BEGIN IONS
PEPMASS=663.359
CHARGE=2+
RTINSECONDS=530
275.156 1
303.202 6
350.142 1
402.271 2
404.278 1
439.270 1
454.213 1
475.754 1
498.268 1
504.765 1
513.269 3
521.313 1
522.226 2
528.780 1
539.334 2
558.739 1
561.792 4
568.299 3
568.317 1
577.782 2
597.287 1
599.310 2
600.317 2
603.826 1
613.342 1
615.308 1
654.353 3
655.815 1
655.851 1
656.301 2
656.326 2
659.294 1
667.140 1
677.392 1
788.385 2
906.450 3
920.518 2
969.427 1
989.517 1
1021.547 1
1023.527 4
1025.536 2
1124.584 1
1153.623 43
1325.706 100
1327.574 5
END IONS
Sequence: TAPHDHKHVVGK - confident, 99%
Calculated monoisotopic mass: 1324.7000 Da
Bonds covered: 8 of 11
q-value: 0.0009
Organism: Flavobacterium johnsoniae
Observed mass: 1324.703 Da
Labelled peaks:
| m/z | ion |
|---|---|
| 303.202 | y3 |
| 402.271 | y4 |
| 454.213 | b8-NH3++ |
| 522.226 | b5 |
| 528.780 | y9++ |
| 539.334 | y5 |
| 561.792 | b10++ |
| 568.317 | y10-H2O++ |
| 603.826 | y11-H2O++ |
| 654.353 | prec-H2O++ |
| 659.294 | b6 |
| 906.450 | b8-H2O |
| 1023.527 | b9 |
| 1153.623 | y10 |
| 1325.706 | prec |

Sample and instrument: Organism of origin: Flavobacterium johnsoniae. Experimental condition: medium: CYE medium. Protein digestion was performed with trypsin. For these measurements the instrument was timsTOF Pro.